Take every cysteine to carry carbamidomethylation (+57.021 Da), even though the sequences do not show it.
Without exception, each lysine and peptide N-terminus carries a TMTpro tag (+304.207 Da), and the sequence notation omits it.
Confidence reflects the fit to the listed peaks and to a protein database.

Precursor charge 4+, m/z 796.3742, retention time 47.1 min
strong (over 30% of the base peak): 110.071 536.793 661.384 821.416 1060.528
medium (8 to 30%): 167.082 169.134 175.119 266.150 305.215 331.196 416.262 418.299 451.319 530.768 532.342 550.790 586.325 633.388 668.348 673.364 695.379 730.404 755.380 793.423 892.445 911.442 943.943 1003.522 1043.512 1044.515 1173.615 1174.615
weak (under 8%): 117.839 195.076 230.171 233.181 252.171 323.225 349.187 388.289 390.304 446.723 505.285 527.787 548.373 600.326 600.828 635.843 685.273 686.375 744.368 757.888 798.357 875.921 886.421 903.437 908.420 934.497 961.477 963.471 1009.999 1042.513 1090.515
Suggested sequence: LNECIS(+79.97)PVANEM(+15.99)NHLPAHSHDLQR [near certain]
Mods: phosphorylation on S6 and oxidation on M12 | Monoisotopic mass: 3181.4759 Da | Precursor mass error: -2.6 ppm | Backbone bonds with an ion: 14 of 23 | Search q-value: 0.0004 | Protein match: Nuclear autoantigen Sp-100 (SP100, P23497) | Protein positions: 13-36 | Order taken from the database: S6-H14, L22-Q23
Ions assigned:
175.12 → y1
416.26 → y3
266.15 → y4^2+
668.35 → y5
755.38 → y6
892.45 → y7
446.72 → y7^2+
963.47 → y8
1060.53 → y9
530.77 → y9^2+
1173.62 → y10
418.30 → b1
532.34 → b2
661.38 → b3
821.42 → b4
934.50 → b5
1042.51 → y9-18
1003.52 → b6-98
390.30 → a1
633.39 → a3
793.42 → a4
110.07 → immonium H
305.22 → tag ion
1174.62 → y10 M+1

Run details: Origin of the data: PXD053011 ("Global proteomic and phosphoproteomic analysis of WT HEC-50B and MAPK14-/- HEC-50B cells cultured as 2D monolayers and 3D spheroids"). The biological source of the sample is Homo sapiens. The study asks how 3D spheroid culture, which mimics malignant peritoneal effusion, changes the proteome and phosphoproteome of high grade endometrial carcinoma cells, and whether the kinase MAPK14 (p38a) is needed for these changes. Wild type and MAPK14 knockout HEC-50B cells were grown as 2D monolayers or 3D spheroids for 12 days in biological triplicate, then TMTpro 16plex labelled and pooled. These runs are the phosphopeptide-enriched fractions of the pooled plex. Conditions of this sample: strain: HEC-50B; material: cells; time: 12 days culture; extract: phosphopeptides (Fe-NTA enrichment); mixed conditions: wild type and MAPK14 knockout, 2D monolayer and 3D spheroid; fraction: 2. Protease used: trypsin. Fragmentation: HCD; instrument: Orbitrap Exploris 480.